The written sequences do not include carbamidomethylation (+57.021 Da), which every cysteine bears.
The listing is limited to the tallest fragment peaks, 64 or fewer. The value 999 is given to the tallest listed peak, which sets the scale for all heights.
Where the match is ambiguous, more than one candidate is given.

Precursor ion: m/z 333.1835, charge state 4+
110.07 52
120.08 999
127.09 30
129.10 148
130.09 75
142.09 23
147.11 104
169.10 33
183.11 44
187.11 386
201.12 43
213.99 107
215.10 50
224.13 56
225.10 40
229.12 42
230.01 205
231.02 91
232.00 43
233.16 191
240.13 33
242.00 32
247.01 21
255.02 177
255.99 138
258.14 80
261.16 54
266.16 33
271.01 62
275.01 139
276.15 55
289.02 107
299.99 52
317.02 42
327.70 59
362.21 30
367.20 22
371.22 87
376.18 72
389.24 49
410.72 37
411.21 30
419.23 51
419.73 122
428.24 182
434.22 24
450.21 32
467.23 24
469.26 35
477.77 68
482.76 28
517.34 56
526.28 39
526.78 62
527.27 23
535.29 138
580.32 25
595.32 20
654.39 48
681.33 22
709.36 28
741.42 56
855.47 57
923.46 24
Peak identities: y1 at 147.11, y2 at 276.15, y3 at 389.24, y4 at 517.34, y5 at 654.39, y5++ at 327.70, y6 at 741.42, y6++ at 371.22, y7 at 855.47, y7++ at 428.24, y8++ at 477.77, y9++ at 535.29, b2 at 261.16, b3 at 376.18, y1-H2O at 129.10, y1-NH3 at 130.09, y2-H2O at 258.14, y6-H2O++ at 362.21, y7-H2O++ at 419.23, y7-NH3++ at 419.73, y8-NH3++ at 469.26, y9-H2O++ at 526.28, y9-NH3++ at 526.78, a2 at 233.16, int. DV-CO at 187.11, int. LD-CO at 201.12, int. DV at 215.10, int. SH at 225.10, int. LD at 229.12, int. HK at 266.16, imm H at 110.07, imm F at 120.08
ID: FLDVNSHKIEK
Posterior probability: 99%
Formula: C60H96N16O18; Matched intensity: 67%; Backbone bonds with an ion: 9 of 10; Protein: Gamma-tubulin complex component 5 (TUBGCP5, Q96RT8); Observed mass: 1328.705 Da; Residues whose order the peaks leave open: F1-L2

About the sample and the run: The sample derives from Homo sapiens. The protease here was trypsin. Fragmentation technique: HCD.